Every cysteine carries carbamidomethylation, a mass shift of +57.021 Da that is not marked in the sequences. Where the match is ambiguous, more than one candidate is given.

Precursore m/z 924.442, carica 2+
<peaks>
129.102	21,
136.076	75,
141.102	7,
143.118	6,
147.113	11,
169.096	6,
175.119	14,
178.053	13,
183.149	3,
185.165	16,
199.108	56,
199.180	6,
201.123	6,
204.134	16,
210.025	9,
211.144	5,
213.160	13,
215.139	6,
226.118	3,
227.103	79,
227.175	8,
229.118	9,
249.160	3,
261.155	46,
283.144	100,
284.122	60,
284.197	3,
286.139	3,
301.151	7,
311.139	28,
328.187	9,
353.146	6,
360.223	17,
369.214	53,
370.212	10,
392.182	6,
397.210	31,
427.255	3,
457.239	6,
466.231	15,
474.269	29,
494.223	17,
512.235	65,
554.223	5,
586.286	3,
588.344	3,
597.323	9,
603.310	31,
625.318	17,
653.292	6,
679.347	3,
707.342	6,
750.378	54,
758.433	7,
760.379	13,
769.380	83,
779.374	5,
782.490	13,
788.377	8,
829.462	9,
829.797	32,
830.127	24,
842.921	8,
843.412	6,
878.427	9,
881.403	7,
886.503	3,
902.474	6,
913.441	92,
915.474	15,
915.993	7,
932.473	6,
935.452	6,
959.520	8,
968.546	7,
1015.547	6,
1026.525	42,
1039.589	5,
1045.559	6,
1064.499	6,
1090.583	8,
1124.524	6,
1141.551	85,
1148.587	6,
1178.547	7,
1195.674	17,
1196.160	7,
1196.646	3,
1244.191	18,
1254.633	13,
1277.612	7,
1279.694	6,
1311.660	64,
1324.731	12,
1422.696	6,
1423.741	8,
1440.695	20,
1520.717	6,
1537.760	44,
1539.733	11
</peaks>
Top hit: YFPEGIDIYFENVGGK
Estimated confidence: high, 99%
Mods: none | Calculated mass: 1846.8778 Da | Share of listed intensity explained: 69% | Cleavages seen: 15 of 15 | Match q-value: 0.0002 | Residues the ladder does not order: none
Ions assigned: y1-H2O 129.102, Imm-Y 136.076, y1 147.113, int. PE-CO 199.108, int. ID-CO 201.123, y2 204.134, int. PE 227.103, int. ID 229.118, y3 261.155, a2 283.144, int. PEG 284.122, int. GID 286.139, b2 311.139, y4 360.223, int. DIY 392.182, int. PEGI 397.210, y5-NH3 457.239, y5 474.269, int. PEGID 512.235, int. YFEN 554.223, y6-NH3 586.286, y6 603.310, int. PEGIDI 625.318, a6 679.347, b6 707.342, y7 750.378, y14-H2O^2+ 760.379, y14^2+ 769.380, y15^2+ 842.921, y8 913.441, b8 935.452, y9 1026.525, y10-NH3 1124.524, y10 1141.551, y11 1254.633, y12 1311.660, y13-H2O 1422.696, y13 1440.695, y14-NH3 1520.717, y14 1537.760

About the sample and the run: The proteins had been digested by trypsin. Instrument of acquisition: Q Exactive HF.